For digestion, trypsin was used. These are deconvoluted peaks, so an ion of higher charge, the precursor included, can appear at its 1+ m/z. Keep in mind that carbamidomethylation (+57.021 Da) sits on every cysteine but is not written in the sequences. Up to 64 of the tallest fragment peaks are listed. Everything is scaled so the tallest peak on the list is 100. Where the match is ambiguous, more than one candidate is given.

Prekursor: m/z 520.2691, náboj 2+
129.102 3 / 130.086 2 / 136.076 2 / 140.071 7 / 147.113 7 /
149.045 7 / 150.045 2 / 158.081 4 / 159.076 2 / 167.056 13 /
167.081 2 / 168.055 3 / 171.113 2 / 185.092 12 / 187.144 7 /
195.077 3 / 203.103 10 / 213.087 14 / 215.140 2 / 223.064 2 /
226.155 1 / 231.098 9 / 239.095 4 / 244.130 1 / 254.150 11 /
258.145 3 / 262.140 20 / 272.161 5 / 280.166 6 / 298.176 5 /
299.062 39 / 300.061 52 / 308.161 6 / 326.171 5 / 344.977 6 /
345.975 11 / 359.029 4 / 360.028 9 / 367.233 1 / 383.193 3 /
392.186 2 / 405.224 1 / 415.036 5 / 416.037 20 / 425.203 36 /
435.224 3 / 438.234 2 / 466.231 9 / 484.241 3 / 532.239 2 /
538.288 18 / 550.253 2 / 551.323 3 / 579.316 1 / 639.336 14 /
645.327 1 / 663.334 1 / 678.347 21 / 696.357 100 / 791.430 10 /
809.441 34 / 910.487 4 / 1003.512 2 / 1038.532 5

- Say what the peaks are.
  y(1) at 147.113; y(2) at 262.140; y(3) at 425.203; y(4) at 538.288; y(5) at 639.336; y(6) at 696.357; y(7) at 809.441; y(7)²⁺ at 405.224; y(8) at 910.487; b(2) at 231.098; y(1)-H2O at 129.102; y(1)-NH3 at 130.086; y(2)-H2O at 244.130; y(6)-H2O at 678.347; y(7)-H2O at 791.430; b(2)-H2O at 213.087; b(3)-H2O at 326.171; b(4)-H2O at 383.193; b(5)-H2O at 484.241; a(2) at 203.103; GT internal at 159.076; IG internal at 171.113; TI-CO internal at 187.144; TI internal at 215.140; TIG-H2O internal at 254.150; TIG internal at 272.161; GTIY internal at 435.224; imm Y at 136.076

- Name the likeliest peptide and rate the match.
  {"ETIGTIYDK": 0.99}

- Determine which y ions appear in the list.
  y1, y2, y3, y4, y5, y6, y7 and y8.

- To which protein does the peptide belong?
  Presequence protease, mitochondrial (LOC113504279, A0A7E5WQ74, Trichoplusia ni), residues 409 to 417; it is shared, with other genes numbering 1.